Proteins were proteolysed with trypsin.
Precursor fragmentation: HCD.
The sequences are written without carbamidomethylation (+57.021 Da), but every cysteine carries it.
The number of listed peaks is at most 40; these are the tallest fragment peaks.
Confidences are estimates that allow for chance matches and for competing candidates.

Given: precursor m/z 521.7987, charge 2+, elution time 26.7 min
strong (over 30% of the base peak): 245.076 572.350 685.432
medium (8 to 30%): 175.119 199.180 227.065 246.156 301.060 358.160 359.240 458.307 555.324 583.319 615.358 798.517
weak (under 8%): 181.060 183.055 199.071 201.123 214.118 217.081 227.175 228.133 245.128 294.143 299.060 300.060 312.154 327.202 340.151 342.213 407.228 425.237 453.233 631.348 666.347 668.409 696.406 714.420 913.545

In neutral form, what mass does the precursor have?
1041.583 Da, calculated as (m/z − 1.00728) × 2.

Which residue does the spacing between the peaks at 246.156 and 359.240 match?
The spacing of 113.084 matches leucine or isoleucine (L/I), whose residue mass is 113.084.

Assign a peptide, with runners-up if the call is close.
Q[Deamidated]DLLNVLAR
Match confidence: near certain, 99%

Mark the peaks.
ion	m/z
y1	175.119
int. LL-CO	199.180
int. NV	214.118
a2	217.081
b2-H2O	227.065
int. LL	227.175
int. LN	228.133
b2	245.076
y2	246.156
int. LNV	327.202
b3-H2O	340.151
y3-NH3	342.213
b3	358.160
y3	359.240
b4-H2O	453.233
y4	458.307
y5-NH3	555.324
y5	572.350
b6-H2O	666.347
y6-NH3	668.409
y6	685.432
y7	798.517
y8	913.545

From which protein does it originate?
PAT complex subunit CCDC47 (CCDC47, Q96A33), residues 228 to 236.

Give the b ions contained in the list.
b2 and b3.

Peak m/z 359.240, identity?
m/z 359.240 corresponds to y3, i.e. the last 3 residues (LAR), charge 1+.